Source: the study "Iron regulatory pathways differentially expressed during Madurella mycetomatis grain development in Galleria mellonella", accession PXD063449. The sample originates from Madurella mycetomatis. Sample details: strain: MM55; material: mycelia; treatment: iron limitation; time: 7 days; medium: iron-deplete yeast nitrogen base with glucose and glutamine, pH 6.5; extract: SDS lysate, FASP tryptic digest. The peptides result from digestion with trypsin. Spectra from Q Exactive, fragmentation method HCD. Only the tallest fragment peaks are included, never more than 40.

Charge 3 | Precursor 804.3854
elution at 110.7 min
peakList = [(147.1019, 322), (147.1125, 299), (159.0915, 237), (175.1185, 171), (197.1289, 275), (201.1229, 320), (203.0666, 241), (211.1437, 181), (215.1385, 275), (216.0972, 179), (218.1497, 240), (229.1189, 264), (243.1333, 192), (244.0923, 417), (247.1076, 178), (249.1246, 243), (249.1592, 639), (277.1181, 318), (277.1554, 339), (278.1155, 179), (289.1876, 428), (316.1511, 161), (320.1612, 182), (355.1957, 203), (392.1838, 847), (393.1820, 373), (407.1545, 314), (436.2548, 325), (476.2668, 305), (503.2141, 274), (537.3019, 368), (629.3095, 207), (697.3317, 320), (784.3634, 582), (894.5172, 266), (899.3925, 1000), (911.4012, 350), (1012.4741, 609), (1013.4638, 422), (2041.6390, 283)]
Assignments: 147.1125 y_1 +K; 218.1497 y_2 +A; 289.1876 y_3 +A; 436.2548 y_4 +F; 537.3019 y_5 +T; 697.3317 y_6 +C(+57.02); 784.3634 y_7 +S; 899.3925 y_8 +D; 1012.4741 y_9 +I; 277.1554 b_2 +LY; 392.1838 b_3 +D; 201.1229 y_2-17; 249.1592 a_2; 203.0666 internal-DS; 215.1385 internal-EI-28; 216.0972 internal-NE-28; 229.1189 internal-DL; 243.1333 internal-EI; 244.0923 internal-NE; 249.1246 internal-TF; 277.1181 internal-FE; 278.1155 internal-YN; 316.1511 internal-IDS; 320.1612 internal-TFA; 407.1545 internal-YNE
Best candidate: LYDLYNEVFEIIDSC(+57.02)TFAAK
Confidence: 0.99
Mods: carbamidomethylation on C15; Chemical formula: C111H163N23O35S; Calculated monoisotopic mass: 2410.1403 Da; Mass error: -2.4 ppm; Explained intensity: 70%; Bonds covered: 11 of 19; From protein: Nonsense-mediated mRNA decay protein 5 (MMYC01_208318, A0A175VXH3); Position in protein: 670-689; Precursor neutral mass: 2410.134 Da; Residues whose order the peaks leave open: L1-Y2, L4-I11